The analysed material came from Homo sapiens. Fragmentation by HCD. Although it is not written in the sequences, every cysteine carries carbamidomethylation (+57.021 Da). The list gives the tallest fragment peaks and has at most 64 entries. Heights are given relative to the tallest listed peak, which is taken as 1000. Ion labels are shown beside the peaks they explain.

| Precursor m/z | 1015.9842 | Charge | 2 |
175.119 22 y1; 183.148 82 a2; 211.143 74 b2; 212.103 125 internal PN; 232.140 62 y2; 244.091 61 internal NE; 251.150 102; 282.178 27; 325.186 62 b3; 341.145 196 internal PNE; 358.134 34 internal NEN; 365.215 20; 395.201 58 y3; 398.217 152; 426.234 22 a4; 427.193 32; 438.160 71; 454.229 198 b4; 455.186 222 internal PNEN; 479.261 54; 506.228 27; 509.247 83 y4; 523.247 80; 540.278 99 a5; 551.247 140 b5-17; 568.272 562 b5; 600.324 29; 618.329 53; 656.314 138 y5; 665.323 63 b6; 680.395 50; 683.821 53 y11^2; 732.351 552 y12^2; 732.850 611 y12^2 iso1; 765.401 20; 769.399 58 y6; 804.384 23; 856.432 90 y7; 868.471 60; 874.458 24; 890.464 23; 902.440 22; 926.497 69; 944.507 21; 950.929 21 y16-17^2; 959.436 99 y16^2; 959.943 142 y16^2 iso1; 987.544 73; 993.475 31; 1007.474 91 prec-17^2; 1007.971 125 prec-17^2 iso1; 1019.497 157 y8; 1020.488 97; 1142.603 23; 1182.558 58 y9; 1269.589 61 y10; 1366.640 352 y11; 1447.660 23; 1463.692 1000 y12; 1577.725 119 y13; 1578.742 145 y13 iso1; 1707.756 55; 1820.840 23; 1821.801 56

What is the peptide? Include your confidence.
LPNENPPSYYSIFNYGR
Confidence: 99%
Runners-up: none close

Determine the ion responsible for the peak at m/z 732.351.
The peak at m/z 732.351 comes from y12^2, that is, the last 12 residues (PPSYYSIFNYGR), charge 2+.

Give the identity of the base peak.
For m/z 1463.692, the assignment is y12: the last 12 residues (PPSYYSIFNYGR), charge 1+.